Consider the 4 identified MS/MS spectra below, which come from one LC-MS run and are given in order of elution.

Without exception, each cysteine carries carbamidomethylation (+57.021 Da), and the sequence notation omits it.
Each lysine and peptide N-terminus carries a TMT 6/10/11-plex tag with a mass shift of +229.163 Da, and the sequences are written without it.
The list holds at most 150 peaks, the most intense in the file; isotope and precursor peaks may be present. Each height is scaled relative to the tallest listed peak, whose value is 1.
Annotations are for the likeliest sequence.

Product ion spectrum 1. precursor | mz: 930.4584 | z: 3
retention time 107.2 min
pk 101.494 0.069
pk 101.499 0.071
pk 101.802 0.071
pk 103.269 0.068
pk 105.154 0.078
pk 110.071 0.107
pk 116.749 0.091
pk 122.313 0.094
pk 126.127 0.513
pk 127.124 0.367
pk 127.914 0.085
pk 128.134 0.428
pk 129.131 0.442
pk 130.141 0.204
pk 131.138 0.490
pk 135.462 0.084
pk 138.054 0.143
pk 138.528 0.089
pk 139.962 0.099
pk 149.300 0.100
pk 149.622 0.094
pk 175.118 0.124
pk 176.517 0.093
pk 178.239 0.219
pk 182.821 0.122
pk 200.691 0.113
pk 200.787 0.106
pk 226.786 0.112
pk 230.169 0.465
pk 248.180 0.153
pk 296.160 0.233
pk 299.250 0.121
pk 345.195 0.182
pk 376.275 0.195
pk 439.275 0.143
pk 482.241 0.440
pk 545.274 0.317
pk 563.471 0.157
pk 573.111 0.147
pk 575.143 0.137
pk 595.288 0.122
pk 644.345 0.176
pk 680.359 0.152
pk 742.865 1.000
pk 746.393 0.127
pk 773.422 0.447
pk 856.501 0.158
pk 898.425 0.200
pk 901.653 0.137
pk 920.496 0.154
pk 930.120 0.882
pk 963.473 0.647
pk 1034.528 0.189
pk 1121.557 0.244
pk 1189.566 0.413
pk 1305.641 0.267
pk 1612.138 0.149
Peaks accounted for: 376.275: y1 +K | 680.359: y4 +GSC | 963.473: y7 +PGE | 482.241: y7^2 | 1189.566: y9 +PE | 595.288: y9^2 | 742.865: y12^2 +PPT | 773.422: b5 | 920.496: b6 +F | 1034.528: b7 +N | 1121.557: b8 +S | 1305.641: b10 +PS | 296.160: internal PPT | 230.169: cleaved tag | 126.127: reporter | 127.124: reporter | 128.134: reporter | 129.131: reporter | 130.141: reporter | 131.138: reporter
Call: TLEAEFNSPSPPTPEPGEGSCK - 90%
Chemical formula: C115[13C]8H191N27[15N]2O42S
Theoretical neutral mass: 2788.3631 Da
Error: -3.5 ppm
Organism: Felis catus

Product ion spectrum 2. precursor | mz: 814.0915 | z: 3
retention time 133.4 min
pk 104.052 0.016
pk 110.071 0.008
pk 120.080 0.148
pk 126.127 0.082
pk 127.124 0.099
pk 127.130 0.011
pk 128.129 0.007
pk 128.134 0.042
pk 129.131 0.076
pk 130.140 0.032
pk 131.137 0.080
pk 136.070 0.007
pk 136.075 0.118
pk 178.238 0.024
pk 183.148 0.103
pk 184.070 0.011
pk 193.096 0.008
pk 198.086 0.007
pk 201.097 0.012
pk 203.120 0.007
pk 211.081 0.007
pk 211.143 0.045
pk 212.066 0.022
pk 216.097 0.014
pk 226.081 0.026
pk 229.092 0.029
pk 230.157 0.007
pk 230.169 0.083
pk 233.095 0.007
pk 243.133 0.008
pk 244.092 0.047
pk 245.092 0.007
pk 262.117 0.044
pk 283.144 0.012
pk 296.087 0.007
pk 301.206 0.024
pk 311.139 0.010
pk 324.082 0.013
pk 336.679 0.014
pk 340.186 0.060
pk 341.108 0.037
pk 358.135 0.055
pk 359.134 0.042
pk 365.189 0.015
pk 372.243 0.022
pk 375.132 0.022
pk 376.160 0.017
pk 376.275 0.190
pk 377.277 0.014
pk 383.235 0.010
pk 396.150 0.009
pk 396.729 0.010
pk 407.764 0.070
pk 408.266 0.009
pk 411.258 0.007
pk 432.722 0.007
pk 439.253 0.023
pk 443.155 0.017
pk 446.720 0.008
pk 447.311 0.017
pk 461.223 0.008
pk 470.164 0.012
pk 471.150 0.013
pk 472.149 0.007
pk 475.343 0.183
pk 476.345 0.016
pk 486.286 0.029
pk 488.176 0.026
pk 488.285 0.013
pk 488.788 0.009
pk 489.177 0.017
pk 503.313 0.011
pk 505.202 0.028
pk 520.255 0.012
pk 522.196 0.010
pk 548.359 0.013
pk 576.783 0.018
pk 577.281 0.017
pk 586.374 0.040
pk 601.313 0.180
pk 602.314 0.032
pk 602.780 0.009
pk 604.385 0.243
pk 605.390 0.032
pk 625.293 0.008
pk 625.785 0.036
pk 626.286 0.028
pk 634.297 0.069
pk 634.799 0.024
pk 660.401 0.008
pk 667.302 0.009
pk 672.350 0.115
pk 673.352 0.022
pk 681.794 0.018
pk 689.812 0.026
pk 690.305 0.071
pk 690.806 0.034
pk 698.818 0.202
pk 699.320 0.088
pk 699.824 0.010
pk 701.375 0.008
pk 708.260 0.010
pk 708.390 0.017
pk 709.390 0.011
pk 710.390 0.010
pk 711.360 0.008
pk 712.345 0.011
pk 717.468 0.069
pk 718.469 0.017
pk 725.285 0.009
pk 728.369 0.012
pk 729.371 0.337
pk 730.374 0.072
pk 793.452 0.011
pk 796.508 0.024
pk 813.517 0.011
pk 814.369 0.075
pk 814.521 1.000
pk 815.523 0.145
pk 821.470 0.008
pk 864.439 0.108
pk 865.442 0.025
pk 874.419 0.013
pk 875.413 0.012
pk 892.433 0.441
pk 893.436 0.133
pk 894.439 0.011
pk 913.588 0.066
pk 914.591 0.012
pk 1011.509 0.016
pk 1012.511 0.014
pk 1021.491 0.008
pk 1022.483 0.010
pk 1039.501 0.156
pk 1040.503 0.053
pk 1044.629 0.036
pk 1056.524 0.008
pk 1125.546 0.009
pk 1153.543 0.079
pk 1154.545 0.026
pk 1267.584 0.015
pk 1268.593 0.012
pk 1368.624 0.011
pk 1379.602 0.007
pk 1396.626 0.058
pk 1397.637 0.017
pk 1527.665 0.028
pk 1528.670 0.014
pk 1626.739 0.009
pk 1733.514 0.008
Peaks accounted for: 376.275: y1 +K | 475.343: y2 +V | 604.385: y3 +E | 717.468: y4 +I | 407.764: y5^2 +P | 913.588: y6 +V | 1044.629: y7 +M | 701.375: y10^2 +NNE | 301.206: b1 +A | 372.243: b2 +A | 486.286: b3 +N | 601.313: b4 +D | 672.350: b5 +A | 729.371: b6 +G | 892.433: b7 +Y | 1039.501: b8 +F | 1153.543: b9 +N | 1267.584: b10 +N | 1396.626: b11 +E | 1527.665: b12 +M | 1626.739: b13 +V | 586.374: y3-H2O | 796.508: y5-H2O | 711.360: b6-H2O | 712.345: b6-NH3 | 874.419: b7-H2O | 1021.491: b8-H2O | 1022.483: b8-NH3 | 1379.602: b11-NH3 | 864.439: a7 | 1011.509: a8 | 1125.546: a9 | 1368.624: a11 | 183.148: internal PI-CO | 201.097: internal NN-CO | 211.143: internal PI | 216.097: internal NE-CO | 226.081: internal NE-H2O | 229.092: internal NN | 243.133: internal IE | 244.092: internal NE | 262.117: internal FN | 283.144: internal YF-CO | 311.139: internal YF | 340.186: internal PIE | 358.135: internal NNE | 375.132: internal NEM | 376.160: internal FNN | 439.253: internal VPIE | 489.177: internal NNEM | 505.202: internal FNNE | 104.052: imm(M) | 120.080: imm(F) | 136.075: imm(Y) | 230.169: cleaved tag | 126.127: reporter | 127.124: reporter | 127.130: reporter | 128.129: reporter | 128.134: reporter | 129.131: reporter | 130.140: reporter | 131.137: reporter | 245.092: internal NE 13C | 377.277: y1 13C | 408.266: y5^2 13C | 476.345: y2 13C | 602.314: b4 13C | 605.390: y3 13C | 673.352: b5 13C | 718.469: y4 13C | 730.374: b6 13C | 865.442: a7 13C | 893.436: b7 13C | 894.439: b7 13C2 | 914.591: y6 13C | 1012.511: a8 13C | 1040.503: b8 13C | 1154.545: b9 13C | 1268.593: b10 13C | 1397.637: b11 13C | 1528.670: b12 13C
Call: AANDAGYFNNEMVPIEVK - 99%
Chemical formula: C103[13C]8H172N24[15N]2O33S
Theoretical neutral mass: 2439.2510 Da
Error: +0.7 ppm
Organism: Felis catus

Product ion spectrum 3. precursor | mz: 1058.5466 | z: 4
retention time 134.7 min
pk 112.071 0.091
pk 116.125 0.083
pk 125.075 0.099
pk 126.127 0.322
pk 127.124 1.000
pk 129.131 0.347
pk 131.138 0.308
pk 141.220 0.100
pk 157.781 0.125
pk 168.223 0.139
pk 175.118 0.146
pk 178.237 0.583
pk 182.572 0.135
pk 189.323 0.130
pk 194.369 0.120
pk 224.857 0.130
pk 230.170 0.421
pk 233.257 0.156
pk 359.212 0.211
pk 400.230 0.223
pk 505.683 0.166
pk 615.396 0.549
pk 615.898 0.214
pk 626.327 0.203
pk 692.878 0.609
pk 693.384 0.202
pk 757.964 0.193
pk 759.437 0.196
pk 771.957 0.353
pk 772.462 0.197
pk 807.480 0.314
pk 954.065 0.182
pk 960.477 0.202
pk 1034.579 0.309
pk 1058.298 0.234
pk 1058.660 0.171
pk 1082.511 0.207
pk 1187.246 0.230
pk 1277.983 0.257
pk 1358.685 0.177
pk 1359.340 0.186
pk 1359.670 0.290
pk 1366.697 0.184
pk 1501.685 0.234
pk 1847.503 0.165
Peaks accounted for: 175.118: y1 +R | 400.230: y3 +PQ | 626.327: y5 +PE | 692.878: y9^2 | 960.477: y14^2 | 1082.511: y16^2 +ED | 1501.685: y24^2 | 1187.246: y27^3 +SLK | 359.212: b1 +E | 759.437: b5 | 615.396: b7^2 +LK | 771.957: b10^2 +PSE | 807.480: b11^2 +A | 1034.579: b15^2 | 1366.697: b21^2 | 1277.983: b28^3 | 230.170: cleaved tag | 126.127: reporter | 127.124: reporter | 129.131: reporter | 131.138: reporter | 615.898: b7^2 13C | 693.384: y9^2 13C | 772.462: b10^2 13C
Call: ESLLSLKPSEAPELDEDEGFSDWSQKPEPQR - 90%
Chemical formula: C178[13C]12H295N42[15N]3O63
Theoretical neutral mass: 4230.1577 Da
Error: -0.1 ppm
Organism: Felis catus

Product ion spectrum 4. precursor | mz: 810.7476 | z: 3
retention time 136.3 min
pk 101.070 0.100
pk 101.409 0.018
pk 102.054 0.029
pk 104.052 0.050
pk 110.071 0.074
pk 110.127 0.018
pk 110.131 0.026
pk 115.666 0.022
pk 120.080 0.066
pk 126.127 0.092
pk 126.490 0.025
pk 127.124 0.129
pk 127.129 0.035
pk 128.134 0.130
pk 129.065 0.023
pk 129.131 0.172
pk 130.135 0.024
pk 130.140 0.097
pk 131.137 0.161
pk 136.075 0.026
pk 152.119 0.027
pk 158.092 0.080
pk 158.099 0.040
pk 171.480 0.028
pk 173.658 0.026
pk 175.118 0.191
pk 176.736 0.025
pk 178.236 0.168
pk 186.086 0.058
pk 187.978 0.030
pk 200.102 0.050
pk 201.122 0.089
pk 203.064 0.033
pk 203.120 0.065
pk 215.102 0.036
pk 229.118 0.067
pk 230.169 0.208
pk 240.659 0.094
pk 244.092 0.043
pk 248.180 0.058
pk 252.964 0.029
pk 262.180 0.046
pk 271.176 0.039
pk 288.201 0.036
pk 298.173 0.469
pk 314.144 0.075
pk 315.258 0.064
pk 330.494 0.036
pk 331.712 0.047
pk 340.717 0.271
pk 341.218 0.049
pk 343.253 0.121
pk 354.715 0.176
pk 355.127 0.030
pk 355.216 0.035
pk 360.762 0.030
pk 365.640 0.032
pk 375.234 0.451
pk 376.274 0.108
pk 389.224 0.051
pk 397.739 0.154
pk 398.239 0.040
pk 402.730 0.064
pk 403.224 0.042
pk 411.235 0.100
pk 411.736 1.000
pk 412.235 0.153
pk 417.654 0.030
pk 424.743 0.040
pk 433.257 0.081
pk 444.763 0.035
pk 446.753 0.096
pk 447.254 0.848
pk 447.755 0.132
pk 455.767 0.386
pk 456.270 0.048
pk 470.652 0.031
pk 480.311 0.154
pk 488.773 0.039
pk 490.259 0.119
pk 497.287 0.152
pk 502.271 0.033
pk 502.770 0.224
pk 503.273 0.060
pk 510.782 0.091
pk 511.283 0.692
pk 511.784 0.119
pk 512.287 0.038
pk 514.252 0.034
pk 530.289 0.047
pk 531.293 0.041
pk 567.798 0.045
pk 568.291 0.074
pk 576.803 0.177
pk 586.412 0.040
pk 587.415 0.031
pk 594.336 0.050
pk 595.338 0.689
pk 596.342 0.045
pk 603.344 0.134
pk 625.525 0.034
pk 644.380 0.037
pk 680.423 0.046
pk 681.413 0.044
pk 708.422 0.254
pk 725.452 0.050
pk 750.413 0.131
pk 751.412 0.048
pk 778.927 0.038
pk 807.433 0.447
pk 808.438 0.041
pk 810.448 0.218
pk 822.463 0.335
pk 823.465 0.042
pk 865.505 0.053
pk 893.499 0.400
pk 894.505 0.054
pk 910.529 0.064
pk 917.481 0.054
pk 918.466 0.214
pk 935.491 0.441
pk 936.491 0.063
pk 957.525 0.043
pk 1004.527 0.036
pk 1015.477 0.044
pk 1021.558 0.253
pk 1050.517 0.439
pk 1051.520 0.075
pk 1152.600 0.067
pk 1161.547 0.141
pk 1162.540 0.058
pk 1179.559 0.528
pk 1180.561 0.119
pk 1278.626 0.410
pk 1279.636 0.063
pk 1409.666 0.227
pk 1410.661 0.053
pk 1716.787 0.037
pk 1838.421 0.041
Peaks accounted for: 175.118: y1 +R | 288.201: y2 +L | 375.234: y3 +S | 490.259: y4 +D | 603.344: y5 +L | 750.413: y6 +F | 807.433: y7 +G | 935.491: y8 +Q | 1050.517: y9 +D | 1179.559: y10 +E | 1278.626: y11 +V | 1409.666: y12 +M | 343.253: b1 +L | 480.311: b2 +H | 240.659: b2^2 | 595.338: b3 +D | 298.173: b3^2 | 708.422: b4 +I | 354.715: b4^2 | 822.463: b5 +N | 411.736: b5^2 | 893.499: b6 +A | 447.254: b6^2 | 1021.558: b7 +Q | 511.283: b7^2 | 1152.600: b8 +M | 576.803: b8^2 | 158.092: y1-NH3 | 271.176: y2-NH3 | 917.481: y8-H2O | 918.466: y8-NH3 | 1161.547: y10-H2O | 402.730: b5-H2O^2 | 403.224: b5-NH3^2 | 1004.527: b7-NH3 | 502.770: b7-NH3^2 | 567.798: b8-H2O^2 | 568.291: b8-NH3^2 | 315.258: a1 | 680.423: a4 | 865.505: a6 | 186.086: internal NA | 200.102: internal AQ | 201.122: internal SL | 203.064: internal DS | 229.118: internal DI | 244.092: internal DQ | 314.144: internal NAQ | 101.070: imm(Q) | 102.054: imm(E) | 104.052: imm(M) | 110.071: imm(H) | 120.080: imm(F) | 230.169: cleaved tag | 126.127: reporter | 127.124: reporter | 127.129: reporter | 128.134: reporter | 129.131: reporter | 130.135: reporter | 130.140: reporter | 131.137: reporter | 355.216: b4^2 13C | 412.235: b5^2 13C | 447.755: b6^2 13C | 503.273: b7-NH3^2 13C | 511.784: b7^2 13C | 512.287: b7^2 13C2 | 596.342: b3 13C | 751.412: y6 13C | 808.438: y7 13C | 823.465: b5 13C | 894.505: b6 13C | 936.491: y8 13C | 1051.520: y9 13C | 1180.561: y10 13C | 1279.636: y11 13C | 1410.661: y12 13C
Call: LHDINAQMVEDQGFLDSLR - 99%
Chemical formula: C102[13C]4H169N28[15N]O34S
Theoretical neutral mass: 2429.2212 Da
Error: -0.1 ppm
Organism: Felis catus

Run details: Sample source (organism): Felis catus. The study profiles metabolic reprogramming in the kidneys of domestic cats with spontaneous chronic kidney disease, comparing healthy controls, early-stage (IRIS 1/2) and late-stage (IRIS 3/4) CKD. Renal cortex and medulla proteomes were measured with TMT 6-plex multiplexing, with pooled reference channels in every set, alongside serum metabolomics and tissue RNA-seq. Sample details: material: kidney cortex. The protein sample was treated with trypsin for digestion. Tandem mass spectra were obtained on Orbitrap Fusion Lumos.